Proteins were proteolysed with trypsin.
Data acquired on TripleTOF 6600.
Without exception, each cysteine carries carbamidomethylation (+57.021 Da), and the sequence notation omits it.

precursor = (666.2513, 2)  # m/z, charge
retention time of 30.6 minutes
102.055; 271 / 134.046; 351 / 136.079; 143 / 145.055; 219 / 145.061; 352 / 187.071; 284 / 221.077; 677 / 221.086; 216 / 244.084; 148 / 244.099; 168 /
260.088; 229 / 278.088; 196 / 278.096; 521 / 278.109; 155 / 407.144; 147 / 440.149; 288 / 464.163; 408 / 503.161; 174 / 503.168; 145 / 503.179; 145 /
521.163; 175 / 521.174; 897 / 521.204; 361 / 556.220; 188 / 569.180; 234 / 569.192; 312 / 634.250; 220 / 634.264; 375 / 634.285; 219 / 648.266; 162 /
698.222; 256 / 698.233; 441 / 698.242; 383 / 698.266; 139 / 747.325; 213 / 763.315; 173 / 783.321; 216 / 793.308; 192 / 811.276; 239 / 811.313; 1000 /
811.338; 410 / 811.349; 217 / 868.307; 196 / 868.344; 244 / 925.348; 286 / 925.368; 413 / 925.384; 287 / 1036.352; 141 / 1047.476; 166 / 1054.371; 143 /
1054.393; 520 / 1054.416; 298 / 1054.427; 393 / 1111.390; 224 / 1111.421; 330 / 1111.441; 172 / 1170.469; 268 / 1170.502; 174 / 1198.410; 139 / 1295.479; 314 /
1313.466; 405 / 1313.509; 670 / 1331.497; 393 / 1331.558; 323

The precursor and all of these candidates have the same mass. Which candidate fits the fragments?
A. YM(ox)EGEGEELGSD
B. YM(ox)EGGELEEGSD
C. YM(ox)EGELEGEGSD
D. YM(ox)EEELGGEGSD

D, peptide YM(ox)EEELGGEGSD.

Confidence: confident, 99%
Fragment ions: y1 (134.046) | y2 (221.077) | y3 (278.096) | y4 (407.144) | y5 (464.163) | y6 (521.174) | y7 (634.264) | y8 (763.315) | b3 (440.149) | b4 (569.192) | b5 (698.233) | b6 (811.313) | b7 (868.344) | b8 (925.368) | b9 (1054.393) | b10 (1111.421) | y3-H2O (260.088) | y6-H2O (503.168) | b6-CH4SO (747.325) | b6-H2O (793.308) | a6 (783.321) | p-CH4SO 2+ (634.250) | p (1331.497) | internal-GS (145.061) | internal-GE (187.071) | imm E (102.055)